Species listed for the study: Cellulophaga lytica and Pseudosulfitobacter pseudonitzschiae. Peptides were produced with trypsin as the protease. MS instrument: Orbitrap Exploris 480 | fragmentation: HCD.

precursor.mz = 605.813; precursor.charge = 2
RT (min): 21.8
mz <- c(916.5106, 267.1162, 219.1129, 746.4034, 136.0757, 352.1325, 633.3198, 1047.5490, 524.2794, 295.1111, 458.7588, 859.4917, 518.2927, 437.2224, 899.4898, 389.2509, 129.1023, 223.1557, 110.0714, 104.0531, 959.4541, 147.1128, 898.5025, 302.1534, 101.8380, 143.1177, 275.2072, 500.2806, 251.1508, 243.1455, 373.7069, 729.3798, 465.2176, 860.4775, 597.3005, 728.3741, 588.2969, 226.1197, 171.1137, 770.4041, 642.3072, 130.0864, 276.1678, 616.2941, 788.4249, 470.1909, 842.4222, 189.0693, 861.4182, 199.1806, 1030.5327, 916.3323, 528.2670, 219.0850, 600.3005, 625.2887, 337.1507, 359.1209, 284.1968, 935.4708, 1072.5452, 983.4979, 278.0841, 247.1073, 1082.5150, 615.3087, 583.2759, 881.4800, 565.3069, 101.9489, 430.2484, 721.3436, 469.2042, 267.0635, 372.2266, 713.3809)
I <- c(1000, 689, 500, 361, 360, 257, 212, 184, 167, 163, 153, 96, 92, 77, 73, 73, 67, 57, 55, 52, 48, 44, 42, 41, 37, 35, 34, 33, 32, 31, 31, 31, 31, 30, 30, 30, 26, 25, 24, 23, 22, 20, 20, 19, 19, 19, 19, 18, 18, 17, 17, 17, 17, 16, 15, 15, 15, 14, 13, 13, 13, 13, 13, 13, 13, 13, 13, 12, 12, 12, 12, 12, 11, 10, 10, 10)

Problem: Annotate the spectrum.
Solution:
147.11: y1+ +K
275.21: y2+ +K
389.25: y3+ +N
518.29: y4+ +E
633.32: y5+ +D
746.40: y6+ +L
373.71: y6++
859.49: y7+ +L
430.25: y7++
916.51: y8+ +G
458.76: y8++
1047.55: y9+ +M
524.28: y9++
295.11: b2+ +YM
352.13: b3+ +G
465.22: b4+ +L
129.10: y1-H2O+
130.09: y1-NH3+
372.23: y3-NH3+
500.28: y4-H2O+
615.31: y5-H2O+
616.29: y5-NH3+
729.38: y6-NH3+
898.50: y8-H2O+
899.49: y8-NH3+
1030.53: y9-NH3+
267.12: a2+
437.22: a4+
597.30: precursor-NH3++
143.12: internal-GL-CO
171.11: internal-GL
189.07: internal-MG
243.15: internal-NK
284.20: internal-GLL
302.15: internal-MGL
359.12: internal-DEN
104.05: M immonium
136.08: Y immonium

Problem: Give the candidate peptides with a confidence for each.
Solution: YMGLLDENKK 0.99